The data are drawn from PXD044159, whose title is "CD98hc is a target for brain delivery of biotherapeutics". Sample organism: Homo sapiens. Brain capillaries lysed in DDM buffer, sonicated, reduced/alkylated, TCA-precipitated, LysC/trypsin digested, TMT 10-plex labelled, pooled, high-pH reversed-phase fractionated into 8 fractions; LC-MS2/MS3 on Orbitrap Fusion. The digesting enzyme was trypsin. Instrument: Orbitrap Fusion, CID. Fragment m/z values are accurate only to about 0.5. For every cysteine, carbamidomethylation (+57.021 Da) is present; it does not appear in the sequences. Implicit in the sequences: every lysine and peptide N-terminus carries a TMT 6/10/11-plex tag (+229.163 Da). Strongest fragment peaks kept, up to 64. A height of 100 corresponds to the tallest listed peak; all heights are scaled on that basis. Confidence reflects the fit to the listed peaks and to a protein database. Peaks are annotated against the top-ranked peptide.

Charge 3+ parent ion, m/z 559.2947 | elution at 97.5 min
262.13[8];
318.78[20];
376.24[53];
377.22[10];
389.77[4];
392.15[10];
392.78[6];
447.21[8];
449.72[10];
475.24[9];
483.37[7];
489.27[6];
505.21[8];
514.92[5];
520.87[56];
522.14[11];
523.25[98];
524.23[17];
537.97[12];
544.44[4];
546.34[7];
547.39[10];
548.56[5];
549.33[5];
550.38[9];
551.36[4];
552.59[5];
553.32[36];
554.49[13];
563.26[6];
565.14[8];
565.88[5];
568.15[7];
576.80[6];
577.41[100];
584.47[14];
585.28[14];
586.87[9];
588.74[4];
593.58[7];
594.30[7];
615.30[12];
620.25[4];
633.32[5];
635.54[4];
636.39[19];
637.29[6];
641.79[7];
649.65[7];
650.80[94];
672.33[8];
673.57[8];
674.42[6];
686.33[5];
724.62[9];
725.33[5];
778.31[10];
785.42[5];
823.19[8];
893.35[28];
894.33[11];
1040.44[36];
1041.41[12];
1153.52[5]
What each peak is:
mz,ion
376.24,y1
523.25,y2
262.13,y2(2+)
636.39,y3
318.78,y3(2+)
392.15,y4(2+)
449.72,y5(2+)
615.30,b4
778.31,b5
389.77,b5(2+)
893.35,b6
447.21,b6(2+)
1040.44,b7
520.87,b7(2+)
1153.52,b8
577.41,b8(2+)
650.80,b9(2+)
505.21,y2-H2O
641.79,b9-H2O(2+)
553.32,parent-H2O(3+)
377.22,y1 isotope
524.23,y2 isotope
637.29,y3 isotope
894.33,b6 isotope
1041.41,b7 isotope
Hits:
1. EANAYDFIM(ox)K	0.99
Chemical formula: C70[13C]8H120N14[15N]2O22S
Monoisotopic mass: 1674.8693 Da
Matched intensity: 71%
Protein match: ATP-dependent translocase ABCB1 (ABCB1, P08183)
Position in protein: 506-515
Observed mass: 1674.862 Da
Order taken from the database: E1-A4